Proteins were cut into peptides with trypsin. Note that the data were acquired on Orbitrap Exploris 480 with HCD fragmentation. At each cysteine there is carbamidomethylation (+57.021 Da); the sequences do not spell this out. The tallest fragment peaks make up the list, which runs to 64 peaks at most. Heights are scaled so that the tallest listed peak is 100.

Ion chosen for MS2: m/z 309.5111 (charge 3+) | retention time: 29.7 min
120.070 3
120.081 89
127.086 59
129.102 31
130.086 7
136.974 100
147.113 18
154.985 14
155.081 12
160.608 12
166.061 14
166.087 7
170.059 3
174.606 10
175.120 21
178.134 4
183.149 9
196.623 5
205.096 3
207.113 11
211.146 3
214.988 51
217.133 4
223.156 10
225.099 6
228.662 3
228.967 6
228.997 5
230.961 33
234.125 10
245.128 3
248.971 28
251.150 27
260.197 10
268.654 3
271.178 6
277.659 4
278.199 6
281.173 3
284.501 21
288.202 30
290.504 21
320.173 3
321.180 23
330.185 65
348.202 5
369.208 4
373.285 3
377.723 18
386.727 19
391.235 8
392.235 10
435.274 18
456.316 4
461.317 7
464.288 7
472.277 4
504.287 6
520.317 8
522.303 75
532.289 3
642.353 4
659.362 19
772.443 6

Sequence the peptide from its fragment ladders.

A precursor at m/z 309.5111 with charge 3+ means a neutral mass of 925.511 Da.

Reading the y ions from the C-terminus, with water plus a proton (19.018) as the start:
y1 175.120: +156.102 = R
y2 288.202: +113.082 = L/I
y3 435.274: +147.072 = F
y4 522.303: +87.029 = S
y5 659.362: +137.059 = H
y6 772.443: +113.081 = L/I
The last y ion falls 154.08 short of MH+, which corresponds to a gap that may be G + P (this step gives no order)

Partial sequence: <154.08>LHSFLR. Each L may be isoleucine.

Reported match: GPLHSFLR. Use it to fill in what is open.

154.08: GP, 154.074 by calculation
Its calculated mass is 925.513 Da, and the precursor gives 925.511.

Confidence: 99%
Peak assignments: [(175.120, "y1"), (288.202, "y2"), (435.274, "y3"), (522.303, "y4"), (659.362, "y5"), (330.185, "y5²⁺"), (772.443, "y6"), (386.727, "y6²⁺"), (290.504, "y7³⁺"), (155.081, "b2"), (271.178, "y2-NH3"), (504.287, "y4-H2O"), (321.180, "y5-H2O²⁺"), (377.723, "y6-H2O²⁺"), (127.086, "a2"), (183.149, "int PL-CO"), (211.146, "int PL"), (223.156, "int LH-CO"), (225.099, "int HS"), (251.150, "int LH"), (348.202, "int PLH"), (120.081, "immonium F")]